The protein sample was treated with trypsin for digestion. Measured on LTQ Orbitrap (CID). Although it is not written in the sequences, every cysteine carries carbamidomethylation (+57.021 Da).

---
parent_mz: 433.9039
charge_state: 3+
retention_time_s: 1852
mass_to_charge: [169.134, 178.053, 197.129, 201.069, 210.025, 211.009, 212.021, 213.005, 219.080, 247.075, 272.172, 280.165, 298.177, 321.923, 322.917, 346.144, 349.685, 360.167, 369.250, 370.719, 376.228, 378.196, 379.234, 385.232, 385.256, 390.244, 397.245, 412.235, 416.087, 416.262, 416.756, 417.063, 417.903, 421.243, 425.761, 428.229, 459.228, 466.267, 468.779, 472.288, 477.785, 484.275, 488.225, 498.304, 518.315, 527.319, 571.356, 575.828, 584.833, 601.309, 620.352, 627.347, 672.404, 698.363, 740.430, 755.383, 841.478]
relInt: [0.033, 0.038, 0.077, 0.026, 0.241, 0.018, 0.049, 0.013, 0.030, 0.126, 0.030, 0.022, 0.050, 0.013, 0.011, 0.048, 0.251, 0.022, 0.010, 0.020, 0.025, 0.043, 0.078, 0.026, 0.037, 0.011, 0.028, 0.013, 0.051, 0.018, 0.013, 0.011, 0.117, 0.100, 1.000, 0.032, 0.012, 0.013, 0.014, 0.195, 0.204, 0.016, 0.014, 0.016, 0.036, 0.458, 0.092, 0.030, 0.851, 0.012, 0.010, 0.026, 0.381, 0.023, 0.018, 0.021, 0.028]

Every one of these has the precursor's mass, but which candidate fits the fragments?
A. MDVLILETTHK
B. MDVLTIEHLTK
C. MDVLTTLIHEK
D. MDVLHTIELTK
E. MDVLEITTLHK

MDVLTIEHLTK, choice B.

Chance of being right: 99%
Annotated peaks: 584.833 y10++; 527.319 y9++; 477.785 y8++; 247.075 b2+; 421.243 y7++; 346.144 b3+; 518.315 y9-H2O++; 428.229 p-NH3+++; 575.828 y10-H2O++; 219.080 a2+; 841.478 y7+; 627.347 y5+; 370.719 y6++; 740.430 y6+; 498.304 y4+; 468.779 y8-H2O++; 412.235 y7-H2O++; 459.228 b4+